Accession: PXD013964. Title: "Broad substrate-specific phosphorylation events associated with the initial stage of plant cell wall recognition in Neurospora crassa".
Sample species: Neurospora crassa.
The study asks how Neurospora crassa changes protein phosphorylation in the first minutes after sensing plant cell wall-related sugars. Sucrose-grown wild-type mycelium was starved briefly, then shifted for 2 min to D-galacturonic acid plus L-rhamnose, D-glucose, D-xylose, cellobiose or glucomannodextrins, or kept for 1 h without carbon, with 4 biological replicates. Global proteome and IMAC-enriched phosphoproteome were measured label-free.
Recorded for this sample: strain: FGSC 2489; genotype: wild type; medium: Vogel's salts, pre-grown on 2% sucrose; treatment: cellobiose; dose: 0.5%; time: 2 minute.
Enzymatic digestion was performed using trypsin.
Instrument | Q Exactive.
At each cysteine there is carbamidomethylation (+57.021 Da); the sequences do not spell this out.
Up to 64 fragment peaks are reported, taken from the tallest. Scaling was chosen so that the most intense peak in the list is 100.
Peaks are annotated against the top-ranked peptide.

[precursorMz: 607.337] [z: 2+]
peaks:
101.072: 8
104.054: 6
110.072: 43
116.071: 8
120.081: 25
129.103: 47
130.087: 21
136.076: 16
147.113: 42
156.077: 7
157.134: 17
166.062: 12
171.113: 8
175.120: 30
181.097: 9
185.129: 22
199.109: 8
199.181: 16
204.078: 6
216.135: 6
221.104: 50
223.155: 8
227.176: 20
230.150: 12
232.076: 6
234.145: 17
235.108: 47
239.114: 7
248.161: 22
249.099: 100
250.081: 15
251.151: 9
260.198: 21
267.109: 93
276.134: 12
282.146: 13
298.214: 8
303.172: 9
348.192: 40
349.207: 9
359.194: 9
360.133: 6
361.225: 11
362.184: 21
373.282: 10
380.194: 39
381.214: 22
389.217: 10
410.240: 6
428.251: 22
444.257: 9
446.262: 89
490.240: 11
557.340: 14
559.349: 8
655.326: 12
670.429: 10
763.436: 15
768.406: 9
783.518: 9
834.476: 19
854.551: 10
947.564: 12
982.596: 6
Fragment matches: imm H (110.072) | imm F (120.081) | y1-18 (129.103) | y1-17 (130.087) | y1 (147.113) | LA-28 internal (157.134) | PT-28 internal (171.113) | PT-18 internal (181.097) | LA internal (185.129) | PT internal (199.109) | HL-28 internal (223.155) | y2-18 (230.150) | a2 (239.114) | y2 (248.161) | b2-18 (249.099) | HL internal (251.151) | b2 (267.109) | AGF internal (276.134) | y3 (349.207) | b3-18 (362.184) | b3 (380.194) | LAGF internal (389.217) | y4-18 (428.251) | y4 (446.262) | b5-18 (490.240) | y5 (559.349) | b6 (655.326) | y7 (763.436) | b7 (768.406) | y8 (834.476) | y9 (947.564)
ID: EHLAGFLPTTK
Chance of being right: 90%
PTMs: none
Formula: C56H88N14O16
Monoisotopic mass: 1212.6503 Da
Intensity explained: 62%
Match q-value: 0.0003
Protein match: Glycine cleavage system P protein (NCU02475, Q7SG89)
Residues: 855-865
Protein's organism: Neurospora crassa
Observed mass: 1212.659 Da